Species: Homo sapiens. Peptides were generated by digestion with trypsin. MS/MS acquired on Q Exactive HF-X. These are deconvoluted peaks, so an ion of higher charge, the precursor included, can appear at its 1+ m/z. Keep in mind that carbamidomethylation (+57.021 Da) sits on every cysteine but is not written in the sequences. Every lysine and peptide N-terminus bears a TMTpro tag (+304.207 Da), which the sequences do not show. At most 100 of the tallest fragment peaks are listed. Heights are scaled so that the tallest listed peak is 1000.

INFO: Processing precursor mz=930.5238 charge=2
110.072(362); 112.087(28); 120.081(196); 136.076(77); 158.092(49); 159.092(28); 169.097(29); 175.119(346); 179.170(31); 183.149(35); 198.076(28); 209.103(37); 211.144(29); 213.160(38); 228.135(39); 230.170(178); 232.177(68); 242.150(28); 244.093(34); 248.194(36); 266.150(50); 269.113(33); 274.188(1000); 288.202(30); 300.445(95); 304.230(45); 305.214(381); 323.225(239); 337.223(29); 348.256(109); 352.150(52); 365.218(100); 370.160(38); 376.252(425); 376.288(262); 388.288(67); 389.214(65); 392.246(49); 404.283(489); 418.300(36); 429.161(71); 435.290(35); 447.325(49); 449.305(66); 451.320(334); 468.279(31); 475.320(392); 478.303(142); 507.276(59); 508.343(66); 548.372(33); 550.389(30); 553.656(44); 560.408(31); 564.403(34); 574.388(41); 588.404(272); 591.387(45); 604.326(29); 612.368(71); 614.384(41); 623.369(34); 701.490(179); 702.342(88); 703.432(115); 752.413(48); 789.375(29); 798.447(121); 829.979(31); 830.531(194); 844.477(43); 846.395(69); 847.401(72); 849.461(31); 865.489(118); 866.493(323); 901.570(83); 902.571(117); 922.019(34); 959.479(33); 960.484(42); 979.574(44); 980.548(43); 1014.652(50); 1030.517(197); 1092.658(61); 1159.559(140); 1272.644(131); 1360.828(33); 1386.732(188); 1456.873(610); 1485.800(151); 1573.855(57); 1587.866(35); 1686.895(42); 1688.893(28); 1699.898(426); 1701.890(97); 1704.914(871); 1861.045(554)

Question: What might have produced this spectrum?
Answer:
#1 AVLLEALGSPSEDVR [confident, 99%]

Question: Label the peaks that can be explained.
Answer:
274.188	y2+
376.252	b1+
475.320	b2+
305.214	tag ion
175.119	y1+
588.404	b3+
1030.517	y10+
830.531	b5+
701.490	b4+
1159.559	y11+
1272.644	y12+
348.256	a1+
702.342	y6+
901.570	b6+
847.401	y8+ iso1
429.161	PSED internal
846.395	y8+
389.214	y3+
1014.652	b7+
158.092	y1-NH3+
447.325	a2+
922.019	precursor-NH3++
959.479	y9+
560.408	a3+
789.375	y7+
242.150	ALG internal
112.087	imm R-NH3